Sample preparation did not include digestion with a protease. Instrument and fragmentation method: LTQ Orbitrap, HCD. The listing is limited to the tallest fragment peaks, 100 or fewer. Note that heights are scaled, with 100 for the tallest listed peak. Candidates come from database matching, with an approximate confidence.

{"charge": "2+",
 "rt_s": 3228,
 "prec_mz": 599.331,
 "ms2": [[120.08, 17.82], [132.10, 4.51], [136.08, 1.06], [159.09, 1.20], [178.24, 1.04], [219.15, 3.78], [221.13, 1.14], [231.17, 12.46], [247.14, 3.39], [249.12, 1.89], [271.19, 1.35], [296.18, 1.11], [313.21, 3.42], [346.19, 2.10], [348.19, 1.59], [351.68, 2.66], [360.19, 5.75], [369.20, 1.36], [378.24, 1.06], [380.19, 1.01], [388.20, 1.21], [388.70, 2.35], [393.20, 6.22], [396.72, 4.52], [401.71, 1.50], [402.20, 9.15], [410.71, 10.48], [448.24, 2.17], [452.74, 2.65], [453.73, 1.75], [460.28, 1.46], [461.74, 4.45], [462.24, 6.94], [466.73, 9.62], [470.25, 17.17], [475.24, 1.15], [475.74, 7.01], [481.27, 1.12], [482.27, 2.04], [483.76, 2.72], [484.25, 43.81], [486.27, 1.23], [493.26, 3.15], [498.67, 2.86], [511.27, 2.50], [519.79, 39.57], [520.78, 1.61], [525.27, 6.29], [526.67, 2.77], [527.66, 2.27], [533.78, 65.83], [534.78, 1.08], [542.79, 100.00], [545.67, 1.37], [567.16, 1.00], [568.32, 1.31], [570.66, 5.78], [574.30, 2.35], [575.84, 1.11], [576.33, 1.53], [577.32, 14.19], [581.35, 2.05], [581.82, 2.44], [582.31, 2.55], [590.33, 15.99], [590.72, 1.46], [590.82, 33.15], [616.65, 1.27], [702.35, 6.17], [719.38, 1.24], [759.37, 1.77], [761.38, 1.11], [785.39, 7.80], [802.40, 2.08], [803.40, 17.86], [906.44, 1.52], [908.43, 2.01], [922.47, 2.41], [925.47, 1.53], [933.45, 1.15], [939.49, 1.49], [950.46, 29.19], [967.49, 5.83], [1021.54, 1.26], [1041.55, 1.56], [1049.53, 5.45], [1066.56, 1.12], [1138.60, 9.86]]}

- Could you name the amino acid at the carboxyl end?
  Leucine or isoleucine, written L/I.

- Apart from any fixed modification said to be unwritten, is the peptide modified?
  No, none.

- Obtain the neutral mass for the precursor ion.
  The value is 1196.647 Da, the product of (m/z − 1.00728) and 2.

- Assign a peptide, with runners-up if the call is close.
  RRFMQTFVL (confidence 99%)

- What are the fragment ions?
  imm(F) 120.08
y1 132.10
internal FV-CO 219.15
internal TF-CO 221.13
y2 231.17
internal FV 247.14
internal TF 249.12
b2-NH3 296.18
b2 313.21
internal TFV 348.19
b5-NH3^2 351.68
b5^2 360.19
y3 378.24
b6-H2O^2 401.71
b6-NH3^2 402.20
b6^2 410.71
b3 460.28
b7-H2O^2 475.24
b7-NH3^2 475.74
b7^2 484.25
b8-NH3^2 525.27
b8^2 533.78
prec-H2O^2 590.33
prec-NH3^2 590.82
b5-NH3 702.35
b5 719.38
b6-H2O 802.40
b6-NH3 803.40
a7 939.49
b7-NH3 950.46
b7 967.49
y8 1041.55
b8-NH3 1049.53
b8 1066.56

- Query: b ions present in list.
  b2, b3, b5, b6, b7 and b8.

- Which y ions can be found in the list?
  y1, y2, y3 and y8.

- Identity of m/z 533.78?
  The signal at m/z 533.78 is annotated b8^2: the first 8 residues (RRFMQTFV), charge 2+.

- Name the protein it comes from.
  Ras GTPase-activating protein-binding protein 1 (G3BP1, Q13283), residues 106 to 114.